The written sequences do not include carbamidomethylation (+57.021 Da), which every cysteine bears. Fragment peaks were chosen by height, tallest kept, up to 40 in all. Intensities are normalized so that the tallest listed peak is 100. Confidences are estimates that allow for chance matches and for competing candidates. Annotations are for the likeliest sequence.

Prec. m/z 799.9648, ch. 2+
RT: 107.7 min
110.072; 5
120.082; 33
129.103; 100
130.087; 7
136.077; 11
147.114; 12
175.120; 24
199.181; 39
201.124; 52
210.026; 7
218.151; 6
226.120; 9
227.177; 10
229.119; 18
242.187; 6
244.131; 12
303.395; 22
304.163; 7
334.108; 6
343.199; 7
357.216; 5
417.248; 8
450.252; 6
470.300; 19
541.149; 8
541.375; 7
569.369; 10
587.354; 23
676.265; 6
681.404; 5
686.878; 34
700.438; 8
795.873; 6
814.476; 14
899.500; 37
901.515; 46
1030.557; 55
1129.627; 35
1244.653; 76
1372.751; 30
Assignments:
m/z 175.120: y1
m/z 199.181: a2
m/z 201.124: internal-VE-CO
m/z 227.177: b2
m/z 229.119: internal-VE
m/z 242.187: internal-IK
m/z 244.131: internal-KD
m/z 304.163: y2
m/z 343.199: internal-KDV
m/z 357.216: internal-IKD
m/z 417.248: y3
m/z 450.252: b8^2+
m/z 470.300: b4
m/z 541.375: a5
m/z 569.369: b5
m/z 587.354: y5
m/z 686.878: y12^2+
m/z 700.438: y6
m/z 814.476: y7
m/z 901.515: y8
m/z 1030.557: y9
m/z 1129.627: y10
m/z 1244.653: y11
m/z 1372.751: y12
Candidate sequences:
* LIKDVESNLGLLER 0.99
Modified residues: none
Formula: C70H123N19O23
Monoisotopic mass: 1597.9039 Da
Matched intensity: 66%
Source protein: Glutathione S transferase T1 (GstT1, Q7K0B6)
Protein positions: 139-152
Order not fixed by the main ion series: G10-L11

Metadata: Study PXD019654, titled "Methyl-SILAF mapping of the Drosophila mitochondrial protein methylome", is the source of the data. The origin of the sample is Drosophila melanogaster. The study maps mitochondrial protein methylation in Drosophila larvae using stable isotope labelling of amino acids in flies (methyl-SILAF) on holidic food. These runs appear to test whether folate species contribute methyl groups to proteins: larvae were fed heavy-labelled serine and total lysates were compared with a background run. Digestion: trypsin. Fragment ions were generated by HCD.